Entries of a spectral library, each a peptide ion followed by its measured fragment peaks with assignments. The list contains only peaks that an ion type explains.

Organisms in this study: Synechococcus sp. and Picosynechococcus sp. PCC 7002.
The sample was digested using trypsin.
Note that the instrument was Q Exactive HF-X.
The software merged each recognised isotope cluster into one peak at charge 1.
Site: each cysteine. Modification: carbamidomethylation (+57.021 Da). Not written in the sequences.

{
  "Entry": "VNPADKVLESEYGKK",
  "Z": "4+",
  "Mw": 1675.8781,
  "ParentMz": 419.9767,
  "mz_values": [213.160,214.118,217.081,244.128,248.150,275.207,284.124,315.165,332.229,349.188,380.144,412.216,414.232,477.253,495.293,511.285,606.320,683.867,711.366,822.396,840.410,953.489,1052.553,1463.772],
  "intensity_values": [13,67,23,32,10,19,46,12,51,20,10,25,39,9,91,36,13,15,100,26,85,69,33,41],
  "assignment": ["internal VL","b2+","internal ES","internal DK","y4++","y2+","internal PAD","internal ADK","y3+","internal YGK","internal SEY","internal PADK","internal ADKV","y8++","y4+","internal PADKV","y5-H2O+","y12++","y6+","y7-H2O+","y7+","y8+","y9+","y13+"]
}
Confidence in the match: near certain